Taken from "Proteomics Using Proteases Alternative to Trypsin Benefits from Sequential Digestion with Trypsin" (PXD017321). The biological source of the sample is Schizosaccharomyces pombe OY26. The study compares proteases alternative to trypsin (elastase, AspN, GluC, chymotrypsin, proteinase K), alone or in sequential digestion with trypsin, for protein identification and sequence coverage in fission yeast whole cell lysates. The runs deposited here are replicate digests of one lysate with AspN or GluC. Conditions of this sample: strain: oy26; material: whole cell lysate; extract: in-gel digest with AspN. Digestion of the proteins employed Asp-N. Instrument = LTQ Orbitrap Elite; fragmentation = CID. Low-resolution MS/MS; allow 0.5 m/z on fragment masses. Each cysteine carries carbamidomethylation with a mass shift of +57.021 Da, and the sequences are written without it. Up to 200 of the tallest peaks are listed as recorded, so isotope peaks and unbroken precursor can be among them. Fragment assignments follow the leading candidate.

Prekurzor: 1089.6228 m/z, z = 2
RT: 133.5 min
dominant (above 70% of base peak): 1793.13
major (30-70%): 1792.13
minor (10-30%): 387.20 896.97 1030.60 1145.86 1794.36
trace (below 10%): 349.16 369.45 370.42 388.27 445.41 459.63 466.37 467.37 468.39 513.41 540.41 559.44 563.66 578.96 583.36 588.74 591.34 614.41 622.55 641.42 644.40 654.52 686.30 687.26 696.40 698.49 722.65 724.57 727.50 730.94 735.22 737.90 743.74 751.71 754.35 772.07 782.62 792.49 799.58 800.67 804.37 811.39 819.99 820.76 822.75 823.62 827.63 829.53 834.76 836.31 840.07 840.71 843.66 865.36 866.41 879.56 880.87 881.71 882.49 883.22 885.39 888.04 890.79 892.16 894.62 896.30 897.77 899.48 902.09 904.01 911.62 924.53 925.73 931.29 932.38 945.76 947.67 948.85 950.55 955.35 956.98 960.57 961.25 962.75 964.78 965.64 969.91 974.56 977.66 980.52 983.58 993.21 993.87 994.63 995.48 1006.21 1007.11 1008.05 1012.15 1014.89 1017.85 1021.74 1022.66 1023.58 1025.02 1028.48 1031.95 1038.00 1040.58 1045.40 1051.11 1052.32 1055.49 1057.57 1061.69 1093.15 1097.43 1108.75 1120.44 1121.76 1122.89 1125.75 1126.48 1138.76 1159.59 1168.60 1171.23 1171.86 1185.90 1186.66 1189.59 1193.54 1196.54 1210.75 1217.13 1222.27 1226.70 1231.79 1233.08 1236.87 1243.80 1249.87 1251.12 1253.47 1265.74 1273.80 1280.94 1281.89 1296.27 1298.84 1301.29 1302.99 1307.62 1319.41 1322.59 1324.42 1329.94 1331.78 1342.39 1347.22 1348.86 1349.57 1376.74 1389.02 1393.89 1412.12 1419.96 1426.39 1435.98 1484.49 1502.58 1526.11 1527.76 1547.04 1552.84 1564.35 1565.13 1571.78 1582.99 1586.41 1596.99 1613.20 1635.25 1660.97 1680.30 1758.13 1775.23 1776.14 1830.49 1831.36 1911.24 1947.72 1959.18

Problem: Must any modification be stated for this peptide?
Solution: No, none.

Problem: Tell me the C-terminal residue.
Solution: Threonine [T].

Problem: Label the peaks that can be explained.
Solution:
  387.20 y4
  696.40 b7
  1249.87 b12
  1435.98 b14
  1792.13 b17
  896.97 b17(2+)
  388.27 y4+i

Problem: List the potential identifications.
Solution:
1. DLAVLALAIIKQGEQDIPGLT (99%)

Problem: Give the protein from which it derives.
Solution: Small ribosomal subunit protein eS6A (rps601, P05752), residues 105 to 125.

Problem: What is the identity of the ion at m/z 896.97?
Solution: m/z 896.97 = b17(2+); the first 17 residues (DLAVLALAIIKQGEQDI), charge 2+.